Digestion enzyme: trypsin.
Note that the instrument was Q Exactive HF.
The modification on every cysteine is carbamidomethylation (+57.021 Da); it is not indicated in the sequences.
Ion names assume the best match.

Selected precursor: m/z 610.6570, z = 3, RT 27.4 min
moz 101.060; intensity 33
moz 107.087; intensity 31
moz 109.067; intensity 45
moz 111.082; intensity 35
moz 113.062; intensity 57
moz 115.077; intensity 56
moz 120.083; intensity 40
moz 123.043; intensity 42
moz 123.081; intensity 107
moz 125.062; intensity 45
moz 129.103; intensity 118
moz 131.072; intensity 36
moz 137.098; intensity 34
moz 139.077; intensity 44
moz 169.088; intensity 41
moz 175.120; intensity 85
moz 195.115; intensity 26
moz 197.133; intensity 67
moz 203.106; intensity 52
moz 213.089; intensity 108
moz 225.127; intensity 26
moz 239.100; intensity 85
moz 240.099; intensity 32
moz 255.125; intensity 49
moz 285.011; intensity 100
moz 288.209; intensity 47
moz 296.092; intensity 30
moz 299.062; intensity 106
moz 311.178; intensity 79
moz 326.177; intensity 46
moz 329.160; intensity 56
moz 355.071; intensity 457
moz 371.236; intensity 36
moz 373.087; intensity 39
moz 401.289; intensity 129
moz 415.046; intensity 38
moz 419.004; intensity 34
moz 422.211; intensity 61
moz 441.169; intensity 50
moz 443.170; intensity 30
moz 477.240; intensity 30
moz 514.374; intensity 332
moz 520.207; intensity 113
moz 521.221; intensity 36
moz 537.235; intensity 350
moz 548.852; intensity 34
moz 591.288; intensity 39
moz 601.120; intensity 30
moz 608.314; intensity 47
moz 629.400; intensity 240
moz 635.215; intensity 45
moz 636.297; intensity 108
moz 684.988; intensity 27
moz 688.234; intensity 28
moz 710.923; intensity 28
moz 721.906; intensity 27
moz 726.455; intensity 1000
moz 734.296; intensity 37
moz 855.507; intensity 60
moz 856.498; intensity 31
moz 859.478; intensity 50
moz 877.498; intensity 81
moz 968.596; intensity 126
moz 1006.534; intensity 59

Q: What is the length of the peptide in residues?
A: 15 residues long.

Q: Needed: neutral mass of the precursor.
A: 1828.949 Da, the result of (m/z minus 1.00728) times 3.

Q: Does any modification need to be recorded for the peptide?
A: Yes. On the peptide: cyclisation to pyroglutamate on the N-terminus and phosphorylation on S3.

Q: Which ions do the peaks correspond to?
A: {"y1 +R": 175.120, "y2 +L": 288.209, "y3 +L": 401.289, "y4 +I": 514.374, "y5 +D": 629.400, "y6 +P": 726.455, "y7 +E": 855.507, "y8 +L": 968.596, "y9^2 +K": 548.852, "b2 +[-17.0265]-QI": 225.127, "b5 +S[+79.9663]QD": 635.215, "b6 +V": 734.296, "y12-18^2": 710.923, "b4-98": 422.211, "b5-98": 537.235, "b6-98": 636.297, "b8-98": 877.498, "b9-98": 1006.534, "a2": 197.133, "PD internal": 213.089, "PDI internal": 326.177, "KLE internal": 371.236}

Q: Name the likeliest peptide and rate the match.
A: [-17.0265]-QIS[+79.9663]QDVKLEPDILLR
Certainty: 99%
Close rivals: none in contention